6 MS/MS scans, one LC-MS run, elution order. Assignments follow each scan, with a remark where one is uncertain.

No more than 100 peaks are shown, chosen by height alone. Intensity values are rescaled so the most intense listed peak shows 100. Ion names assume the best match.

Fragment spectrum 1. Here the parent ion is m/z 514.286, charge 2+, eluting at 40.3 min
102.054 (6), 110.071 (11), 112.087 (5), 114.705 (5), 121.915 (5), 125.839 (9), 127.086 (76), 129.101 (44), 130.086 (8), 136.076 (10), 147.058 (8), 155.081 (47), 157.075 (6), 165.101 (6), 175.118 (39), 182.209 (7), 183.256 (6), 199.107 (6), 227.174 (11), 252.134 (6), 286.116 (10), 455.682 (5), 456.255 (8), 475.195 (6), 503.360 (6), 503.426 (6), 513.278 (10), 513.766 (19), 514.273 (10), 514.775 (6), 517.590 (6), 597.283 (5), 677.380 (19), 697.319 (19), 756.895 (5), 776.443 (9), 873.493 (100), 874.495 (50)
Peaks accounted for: y1+ 175.12, y5+ 677.38, y6+ 776.44, y7+ 873.49, b2+ 155.08, b3+ 252.13, a2+ 127.09, immonium R-NH3 112.09, y7+ M+1 874.50
Best hit: GPPVSC(+71.04)IKR
Confidence: 50%

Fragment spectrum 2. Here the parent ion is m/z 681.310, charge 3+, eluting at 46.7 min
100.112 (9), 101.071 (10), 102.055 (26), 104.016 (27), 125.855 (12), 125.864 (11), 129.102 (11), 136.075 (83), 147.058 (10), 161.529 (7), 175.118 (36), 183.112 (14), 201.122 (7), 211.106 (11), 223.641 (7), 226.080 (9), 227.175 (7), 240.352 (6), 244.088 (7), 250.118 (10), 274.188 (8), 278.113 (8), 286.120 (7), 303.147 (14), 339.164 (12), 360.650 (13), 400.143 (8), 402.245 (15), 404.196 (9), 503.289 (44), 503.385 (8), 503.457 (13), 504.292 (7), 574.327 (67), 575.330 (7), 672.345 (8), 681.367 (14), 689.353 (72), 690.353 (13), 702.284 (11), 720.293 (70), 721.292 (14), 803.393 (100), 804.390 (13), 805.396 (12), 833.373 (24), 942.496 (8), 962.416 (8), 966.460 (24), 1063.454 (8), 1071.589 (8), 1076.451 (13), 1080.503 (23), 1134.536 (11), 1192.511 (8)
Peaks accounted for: y1+ 175.12, y2+ 274.19, y3+ 402.25, y4+ 503.29, y5+ 574.33, y6+ 689.35, y7+ 803.39, y8+ 966.46, y9+ 1080.50, b2+ 303.15, b3+ 404.20, b7+ 720.29, b7++ 360.65, b8+ 833.37, b9+ 962.42, b10+ 1076.45, y10-NH3+ 1192.51, b2-NH3+ 286.12, b7-H2O+ 702.28, a1+ 147.06, NY-CO internal 250.12, NY internal 278.11, immonium Q 101.07, immonium E 102.06, immonium Y 136.08, y4+ M+1 504.29, y5+ M+1 575.33, y6+ M+1 690.35, b7+ M+1 721.29, y7+ M+1 804.39, y7+ M+2 805.40
Best hit: C(+71.04)KTGSGDIENYNDATQVR
Confidence: 75%

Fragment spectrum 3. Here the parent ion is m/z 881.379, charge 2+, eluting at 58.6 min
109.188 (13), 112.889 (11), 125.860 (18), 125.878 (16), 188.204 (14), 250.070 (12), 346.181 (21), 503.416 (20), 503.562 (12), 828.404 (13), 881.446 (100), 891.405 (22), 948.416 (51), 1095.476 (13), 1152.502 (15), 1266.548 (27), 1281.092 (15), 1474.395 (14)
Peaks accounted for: y4+ 346.18, y10+ 891.41, y11+ 948.42, y12+ 1095.48, y13+ 1152.50, y15+ 1266.55
Best hit: SSASYGGGFGGGSCQLGGGR
Confidence: 90%

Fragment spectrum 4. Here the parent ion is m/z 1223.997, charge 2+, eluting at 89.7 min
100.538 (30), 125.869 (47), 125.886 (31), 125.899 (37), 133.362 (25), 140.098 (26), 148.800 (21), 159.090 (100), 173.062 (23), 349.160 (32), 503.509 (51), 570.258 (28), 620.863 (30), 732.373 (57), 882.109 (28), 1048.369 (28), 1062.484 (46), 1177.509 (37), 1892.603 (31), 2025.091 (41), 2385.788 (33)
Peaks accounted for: y2+ 349.16, y6+ 732.37, y9+ 1062.48, y10+ 1177.51, b6-H2O+ 570.26, immonium W 159.09
Best hit: GSWGTVCDDYWDTNDANVVC(+71.04)R
Confidence: 40%

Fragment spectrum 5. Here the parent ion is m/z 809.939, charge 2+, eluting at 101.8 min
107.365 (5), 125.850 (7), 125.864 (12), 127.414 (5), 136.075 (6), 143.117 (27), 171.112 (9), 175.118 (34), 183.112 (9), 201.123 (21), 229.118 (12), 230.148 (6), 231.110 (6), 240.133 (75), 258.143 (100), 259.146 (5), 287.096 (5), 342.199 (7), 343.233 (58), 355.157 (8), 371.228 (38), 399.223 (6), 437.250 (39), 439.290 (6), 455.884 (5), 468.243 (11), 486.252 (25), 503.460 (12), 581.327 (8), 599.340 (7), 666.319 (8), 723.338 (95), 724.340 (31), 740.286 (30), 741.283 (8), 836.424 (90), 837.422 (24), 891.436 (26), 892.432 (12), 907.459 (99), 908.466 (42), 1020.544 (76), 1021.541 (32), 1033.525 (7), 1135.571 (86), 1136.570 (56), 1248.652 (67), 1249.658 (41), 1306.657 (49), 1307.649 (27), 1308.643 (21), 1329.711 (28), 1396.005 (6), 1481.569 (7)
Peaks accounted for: no ion series assigned
Best hit: no peptide assigned

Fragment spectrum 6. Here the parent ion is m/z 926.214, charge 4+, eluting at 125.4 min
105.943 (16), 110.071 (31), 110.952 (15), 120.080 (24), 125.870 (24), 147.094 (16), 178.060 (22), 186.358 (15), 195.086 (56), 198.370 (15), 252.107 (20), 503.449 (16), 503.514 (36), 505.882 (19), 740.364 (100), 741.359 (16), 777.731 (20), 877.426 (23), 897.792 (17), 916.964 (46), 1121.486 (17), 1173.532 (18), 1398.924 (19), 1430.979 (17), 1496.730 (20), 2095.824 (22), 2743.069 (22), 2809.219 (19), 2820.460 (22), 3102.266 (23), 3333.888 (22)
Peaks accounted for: y6+ 740.36, y7+ 877.43, b2+ 195.09, b3+ 252.11, immonium H 110.07, immonium F 120.08
Best hit: GHGAGGASILTFWDARLYKMAVGFMLAHPYGFTR with an M+3 precursor
Confidence: 60%

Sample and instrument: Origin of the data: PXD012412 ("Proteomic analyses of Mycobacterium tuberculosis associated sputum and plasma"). Organisms in this study: Mycobacterium tuberculosis and Homo sapiens. Proteins digested by filter-aided sample preparation (FASP) with trypsin; shotgun LC-MS/MS on an Ultimate 3000 nano-LC coupled to a Q Exactive mass spectrometer, data-dependent acquisition. Sample details: extract: FASP tryptic digest. Protease for the digest: trypsin. Fragment spectra were generated by HCD and measured on Q Exactive.